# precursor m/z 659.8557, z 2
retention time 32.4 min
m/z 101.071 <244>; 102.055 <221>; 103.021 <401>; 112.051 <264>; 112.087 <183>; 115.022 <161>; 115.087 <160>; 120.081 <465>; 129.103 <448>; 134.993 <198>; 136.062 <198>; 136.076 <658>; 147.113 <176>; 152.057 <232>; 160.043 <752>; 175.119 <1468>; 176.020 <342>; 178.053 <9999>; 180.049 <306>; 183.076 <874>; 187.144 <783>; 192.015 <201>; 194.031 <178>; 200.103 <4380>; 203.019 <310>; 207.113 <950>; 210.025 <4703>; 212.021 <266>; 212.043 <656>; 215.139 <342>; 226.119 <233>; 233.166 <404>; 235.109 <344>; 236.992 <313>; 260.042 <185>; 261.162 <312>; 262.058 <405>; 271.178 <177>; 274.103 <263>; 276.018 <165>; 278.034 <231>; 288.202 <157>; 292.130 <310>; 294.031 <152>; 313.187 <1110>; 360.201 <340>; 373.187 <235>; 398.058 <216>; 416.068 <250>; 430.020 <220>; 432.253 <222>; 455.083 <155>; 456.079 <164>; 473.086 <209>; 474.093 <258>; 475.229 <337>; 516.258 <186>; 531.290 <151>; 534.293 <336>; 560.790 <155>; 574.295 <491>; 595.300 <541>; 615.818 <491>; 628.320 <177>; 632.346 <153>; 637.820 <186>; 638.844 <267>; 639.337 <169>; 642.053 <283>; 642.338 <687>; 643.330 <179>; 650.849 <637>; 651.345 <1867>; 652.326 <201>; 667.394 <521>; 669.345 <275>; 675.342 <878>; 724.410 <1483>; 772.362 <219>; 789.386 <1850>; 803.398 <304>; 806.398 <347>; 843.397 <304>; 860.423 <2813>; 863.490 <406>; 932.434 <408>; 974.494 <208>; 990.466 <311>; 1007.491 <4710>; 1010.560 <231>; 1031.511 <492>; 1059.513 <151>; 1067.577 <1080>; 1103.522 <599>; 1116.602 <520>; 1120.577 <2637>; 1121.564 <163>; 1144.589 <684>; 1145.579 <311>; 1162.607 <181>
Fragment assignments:
175.119	y1+
288.202	y2+
667.394	y6+
724.410	y7+
235.109	b2+
292.130	b3+
595.300	b5+
652.326	b6+
806.398	b8+
1031.511	b10+
516.258	b10++
1144.589	b11+
271.178	y2-NH3+
863.490	y8-NH3+
432.253	y8-NH3++
1010.560	y9-NH3+
1067.577	y10-NH3+
534.293	y10-NH3++
615.818	y11-NH3++
207.113	a2+
1116.602	a11+
650.849	p-H2O++
651.345	p-NH3++
101.071	immonium Q
112.087	immonium R-NH3
120.081	immonium F
136.076	immonium Y
Leading candidate: AYGFRGPGPQLR (near certain)
Chemical formula: C60H91N19O15 | Theoretical neutral mass: 1317.6942 Da | Bond coverage: 7 of 11 | Protein: Chromogranin-A (CHGA, P10645) | Taxon: Homo sapiens | Precursor neutral mass: 1317.697 Da | Order not fixed by the main ion series: A1-Y2, F4-R5, P7-G8, P9-Q10
Probably co-isolated: AQIFANTVDNAR, charge 2, m/z 660.34; its peaks: b2+ 200.103, b3+ 313.187, y3+ 360.201, y4+ 475.229, b5+ 531.290, y5+ 574.295, y6+ 675.342, y7+ 789.386, y8+ 860.423, y9+ 1007.491, y10+ 1120.577

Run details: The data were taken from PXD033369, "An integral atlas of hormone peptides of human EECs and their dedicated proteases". Origin (species): Homo sapiens. Recorded for this sample: genotype: wild type. The peptides result from digestion with trypsin. Data were collected on Orbitrap Exploris 480.